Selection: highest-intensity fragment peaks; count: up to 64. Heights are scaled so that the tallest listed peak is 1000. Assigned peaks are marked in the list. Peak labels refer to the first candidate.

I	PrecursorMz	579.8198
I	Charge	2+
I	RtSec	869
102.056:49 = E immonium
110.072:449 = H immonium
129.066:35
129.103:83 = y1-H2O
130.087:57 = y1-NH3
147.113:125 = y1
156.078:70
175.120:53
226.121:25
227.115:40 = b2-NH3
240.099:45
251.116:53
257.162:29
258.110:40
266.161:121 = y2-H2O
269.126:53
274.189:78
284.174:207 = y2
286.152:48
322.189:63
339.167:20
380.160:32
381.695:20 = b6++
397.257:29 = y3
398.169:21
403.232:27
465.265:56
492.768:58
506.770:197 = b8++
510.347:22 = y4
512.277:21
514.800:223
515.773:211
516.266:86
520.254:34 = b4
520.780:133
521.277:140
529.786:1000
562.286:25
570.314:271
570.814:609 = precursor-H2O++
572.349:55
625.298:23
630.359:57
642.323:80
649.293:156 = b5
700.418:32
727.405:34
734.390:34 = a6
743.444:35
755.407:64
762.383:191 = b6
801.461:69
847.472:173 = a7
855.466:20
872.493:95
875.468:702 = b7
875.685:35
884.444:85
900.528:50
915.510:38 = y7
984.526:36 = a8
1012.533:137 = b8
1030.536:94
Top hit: SRFEEILHK
Posterior probability: 0.99
Runners-up: nothing close
Molecular formula: C52H83N15O15 | Error: +4.9 ppm | Share of listed intensity explained: 48% | Source protein: Aldolase-type TIM barrel (DEACI_4105, A0A8S0WIE4) | Measured neutral mass: 1157.625 Da
Apparently also in the isolation window: ERELNIERV [z=2] - 274.189 is y2, 286.152 is b2, 403.232 is y3, 630.359 is y5, 642.323 is b5, 743.444 is y6, 755.407 is b6, 872.493 is y7

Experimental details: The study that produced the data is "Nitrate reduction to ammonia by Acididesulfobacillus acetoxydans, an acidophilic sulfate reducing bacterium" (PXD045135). This one is from Acididesulfobacillus acetoxydans. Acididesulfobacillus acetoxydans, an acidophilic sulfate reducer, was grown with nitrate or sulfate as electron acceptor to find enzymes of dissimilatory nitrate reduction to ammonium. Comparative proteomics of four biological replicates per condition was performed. Sample conditions: strain: DSM 29876; material: cells; medium: anoxic basal medium with glycerol and yeast extract; time: mid-exponential phase; treatment: nitrate as electron acceptor (20 mM nitrate). For digestion, trypsin was used. Note that the data were acquired on Orbitrap Exploris 480 with HCD fragmentation.